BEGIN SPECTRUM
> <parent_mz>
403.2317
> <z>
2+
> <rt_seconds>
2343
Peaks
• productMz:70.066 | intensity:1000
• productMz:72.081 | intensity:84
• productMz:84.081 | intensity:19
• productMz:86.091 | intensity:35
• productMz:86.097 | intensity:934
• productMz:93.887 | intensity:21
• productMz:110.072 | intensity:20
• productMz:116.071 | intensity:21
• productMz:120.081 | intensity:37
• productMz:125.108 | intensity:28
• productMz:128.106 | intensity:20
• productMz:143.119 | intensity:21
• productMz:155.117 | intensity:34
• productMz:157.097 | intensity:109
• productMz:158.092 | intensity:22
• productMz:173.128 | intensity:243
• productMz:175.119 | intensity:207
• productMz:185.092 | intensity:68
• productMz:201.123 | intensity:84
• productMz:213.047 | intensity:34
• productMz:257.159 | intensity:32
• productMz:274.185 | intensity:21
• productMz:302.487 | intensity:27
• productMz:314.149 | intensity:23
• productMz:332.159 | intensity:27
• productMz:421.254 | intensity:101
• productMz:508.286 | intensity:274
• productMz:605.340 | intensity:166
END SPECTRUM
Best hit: LSPSFVR
Certainty: very high
Other possibilities: n/a
Modified residues: none
Chemical formula: C37H60N10O10
Precursor mass error: -0.7 ppm
Matched intensity: 92%
Bonds covered: 5 of 6
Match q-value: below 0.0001
Precursor neutral mass: 804.449 Da
Residues the ladder does not order: L1-S2
Assignments: 70.066 (imm. P); 72.081 (imm. V); 86.097 (imm. L/I); 120.081 (imm. F); 157.097 (internal-SP-CO); 158.092 (y(1)-NH3); 173.128 (a(2)); 175.119 (y(1)); 185.092 (internal-SP); 201.123 (b(2)); 257.159 (y(2)-NH3); 274.185 (y(2)); 314.149 (internal-PSF-H2O); 332.159 (internal-PSF); 421.254 (y(3)); 508.286 (y(4)); 605.340 (y(5))

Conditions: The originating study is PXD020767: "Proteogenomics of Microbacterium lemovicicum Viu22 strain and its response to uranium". Species of origin: Microbacterium sp. LEw-1055. Shotgun proteomics of the bacterium Microbacterium lemovicicum Viu22 exposed to 10 µM uranyl nitrate versus an untreated control, sampled at 30 min, 4 h and 24 h. Proteins were identified against a database derived from the strain's complete genome. Recorded for this sample: strain: Viu22. The proteins underwent trypsin digestion. Instrument | Q Exactive HF.